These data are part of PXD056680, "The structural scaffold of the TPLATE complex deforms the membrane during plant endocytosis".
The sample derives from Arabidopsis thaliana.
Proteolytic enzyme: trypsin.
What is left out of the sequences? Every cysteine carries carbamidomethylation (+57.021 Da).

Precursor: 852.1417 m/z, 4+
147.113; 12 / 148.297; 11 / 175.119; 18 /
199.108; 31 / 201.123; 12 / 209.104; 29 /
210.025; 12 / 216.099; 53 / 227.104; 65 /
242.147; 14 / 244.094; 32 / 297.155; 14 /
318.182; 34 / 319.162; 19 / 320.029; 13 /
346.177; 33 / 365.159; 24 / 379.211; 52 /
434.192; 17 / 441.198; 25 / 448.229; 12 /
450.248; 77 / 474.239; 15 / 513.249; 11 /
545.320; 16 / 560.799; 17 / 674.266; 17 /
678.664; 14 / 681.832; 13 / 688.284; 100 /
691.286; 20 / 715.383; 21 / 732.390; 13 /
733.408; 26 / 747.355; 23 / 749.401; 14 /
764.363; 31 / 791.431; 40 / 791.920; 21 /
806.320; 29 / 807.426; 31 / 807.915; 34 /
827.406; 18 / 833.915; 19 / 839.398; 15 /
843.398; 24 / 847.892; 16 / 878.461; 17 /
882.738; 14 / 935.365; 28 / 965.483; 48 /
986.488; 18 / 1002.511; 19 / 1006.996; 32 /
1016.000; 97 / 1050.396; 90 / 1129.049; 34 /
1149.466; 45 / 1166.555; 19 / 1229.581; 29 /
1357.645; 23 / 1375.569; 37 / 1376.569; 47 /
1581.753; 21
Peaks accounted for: 147.11 y1 +K; 319.16 y3 +GD; 434.19 y4 +D; 691.29 y6 +QE; 806.32 y7 +D; 935.37 y8 +E; 1050.40 y9 +D; 1149.47 y10 +V; 1375.57 y12 +PE; 688.28 y12 2+; 242.15 b2 +LQ; 379.21 b3 +H; 450.25 b4 +A; 733.41 b7 +PSV; 965.48 b17 2+; 1016.00 b18 2+ +T; 1129.05 b20 2+ +PE; 674.27 y6-NH3; 715.38 b7-H2O; 1007.00 b18-H2O 2+; 847.89 precursor-NH3 4+; 199.11 int(TP); 209.10 int(HA); 216.10 int(DQ-CO); 227.10 int(PE); 244.09 int(DQ); 441.20 int(PEVD); 1376.57 y12 M+1
Matches:
#1 LQHAPSVPFQERPPDTETPEVDEDQEDGDK	0.90
Modifications: none; Chemical formula: C144H217N39O57; Calculated mass: 3404.5281 Da; Backbone bonds with an ion: 14 of 29; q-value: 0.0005